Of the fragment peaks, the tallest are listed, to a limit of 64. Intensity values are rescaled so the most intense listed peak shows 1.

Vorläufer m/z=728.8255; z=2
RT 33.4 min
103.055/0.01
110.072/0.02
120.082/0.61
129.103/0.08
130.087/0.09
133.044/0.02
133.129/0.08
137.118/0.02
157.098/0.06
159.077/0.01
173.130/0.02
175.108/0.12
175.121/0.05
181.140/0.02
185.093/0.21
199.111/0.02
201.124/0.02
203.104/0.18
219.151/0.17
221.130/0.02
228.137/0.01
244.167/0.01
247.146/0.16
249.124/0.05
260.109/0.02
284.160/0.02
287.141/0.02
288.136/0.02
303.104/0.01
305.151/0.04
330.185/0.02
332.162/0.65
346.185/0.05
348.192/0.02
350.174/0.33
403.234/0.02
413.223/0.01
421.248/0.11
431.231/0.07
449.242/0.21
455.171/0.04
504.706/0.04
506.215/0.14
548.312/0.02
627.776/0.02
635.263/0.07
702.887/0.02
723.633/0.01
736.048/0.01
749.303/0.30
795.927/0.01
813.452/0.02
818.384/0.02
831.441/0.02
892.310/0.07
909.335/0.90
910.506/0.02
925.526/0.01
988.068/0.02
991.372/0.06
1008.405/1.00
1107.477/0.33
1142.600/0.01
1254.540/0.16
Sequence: TTFVVC[+57.0215]NEC[+57.0215]GNR [firm]
Mods: carbamidomethylation on C6 and carbamidomethylation on C9
Formula: C58H93N19O21S2
Error: +8.9 ppm
Explained intensity: 88%
Backbone bonds with an ion: 9 of 11
Neutral mass: 1455.636 Da
Stretches of unproven order: G10-N11
Interpreted peaks: 120.082 -> F immonium | 133.044 -> C(cam) immonium | 175.108 -> a2 | 175.121 -> y1 | 185.093 -> b2-H2O | 203.104 -> b2 | 219.151 -> internal FV-CO | 221.130 -> internal TF-CO | 247.146 -> internal FV | 249.124 -> internal TF | 260.109 -> internal VC[+57.0215] | 330.185 -> internal TFV-H2O | 332.162 -> b3-H2O | 346.185 -> y3 | 348.192 -> internal TFV | 350.174 -> b3 | 421.248 -> a4 | 431.231 -> b4-H2O | 449.242 -> b4 | 455.171 -> y7++ | 504.706 -> y8++ | 506.215 -> y4 | 548.312 -> b5 | 627.776 -> y10++ | 635.263 -> y5 | 749.303 -> y6 | 892.310 -> y7-NH3 | 909.335 -> y7 | 991.372 -> y8-NH3 | 1008.405 -> y8 | 1107.477 -> y9 | 1254.540 -> y10

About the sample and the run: Source species: Homo sapiens. Conditions of this sample: extract: whole proteome; method: triplex SILAC (light/medium/heavy), basic reversed-phase fractionation, Q Exactive; silac mix: light DMSO, medium lenalidomide 1 uM, heavy lenalidomide 10 uM; fraction: 18. The fragmentation method was HCD.